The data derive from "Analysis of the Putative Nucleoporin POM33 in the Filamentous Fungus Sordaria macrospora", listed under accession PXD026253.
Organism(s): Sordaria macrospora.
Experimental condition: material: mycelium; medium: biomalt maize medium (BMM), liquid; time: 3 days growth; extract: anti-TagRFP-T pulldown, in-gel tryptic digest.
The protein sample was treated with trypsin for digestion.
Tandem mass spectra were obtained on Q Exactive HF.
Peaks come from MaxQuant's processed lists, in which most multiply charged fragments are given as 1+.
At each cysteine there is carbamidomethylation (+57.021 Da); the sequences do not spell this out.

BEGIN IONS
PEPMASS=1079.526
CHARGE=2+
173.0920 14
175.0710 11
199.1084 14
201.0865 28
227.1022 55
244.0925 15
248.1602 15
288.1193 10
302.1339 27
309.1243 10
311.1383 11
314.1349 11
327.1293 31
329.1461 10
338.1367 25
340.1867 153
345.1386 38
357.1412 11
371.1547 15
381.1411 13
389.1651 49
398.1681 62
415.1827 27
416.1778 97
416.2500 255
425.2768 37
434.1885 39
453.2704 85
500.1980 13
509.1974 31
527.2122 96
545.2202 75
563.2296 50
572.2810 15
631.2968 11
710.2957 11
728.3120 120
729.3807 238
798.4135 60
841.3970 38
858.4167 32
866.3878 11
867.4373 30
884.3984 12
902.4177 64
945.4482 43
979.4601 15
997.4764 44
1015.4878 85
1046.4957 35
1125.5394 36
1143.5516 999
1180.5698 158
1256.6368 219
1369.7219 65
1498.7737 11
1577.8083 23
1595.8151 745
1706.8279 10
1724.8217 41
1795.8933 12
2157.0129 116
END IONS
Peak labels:
m/z 248.1602: y2+
m/z 416.2500: y4+
m/z 729.3807: y7+
m/z 858.4167: y8+
m/z 945.4482: y9+
m/z 1046.4957: y10+
m/z 1143.5516: y11+
m/z 572.2810: y11++
m/z 1256.6368: y12+
m/z 1369.7219: y13+
m/z 1498.7737: y14+
m/z 1595.8151: y15+
m/z 798.4135: y15++
m/z 1795.8933: y17+
m/z 175.0710: b2+
m/z 434.1885: b5+
m/z 563.2296: b6+
m/z 902.4177: b9+
m/z 1015.4878: b10+
m/z 841.3970: y8-NH3+
m/z 1125.5394: y11-H2O+
m/z 1577.8083: y15-H2O+
m/z 244.0925: b3-H2O+
m/z 345.1386: b4-H2O+
m/z 416.1778: b5-H2O+
m/z 545.2202: b6-H2O+
m/z 884.3984: b9-H2O+
m/z 997.4764: b10-H2O+
m/z 173.0920: internal TA
m/z 199.1084: internal PT
m/z 201.0865: internal AE
m/z 227.1022: internal EP
m/z 302.1339: internal TAE
m/z 314.1349: internal SEP
m/z 340.1867: internal PEL
m/z 389.1651: internal STAE
m/z 415.1827: internal PTSE
m/z 425.2768: internal LLPT
m/z 453.2704: internal PELL
Candidate: SSSTAEPELLPTSEPTDPATK
Confidence: 99%
Backbone bonds with an ion: 14 of 20
Protein match: Transport protein USO1 (SMACR_09359, A0A8S8ZFR5)
Location: 1270-1290
Protein's organism: Sordaria macrospora
Residues the ladder does not order: S3-T4, P15-D17, P18-A19, T20-K21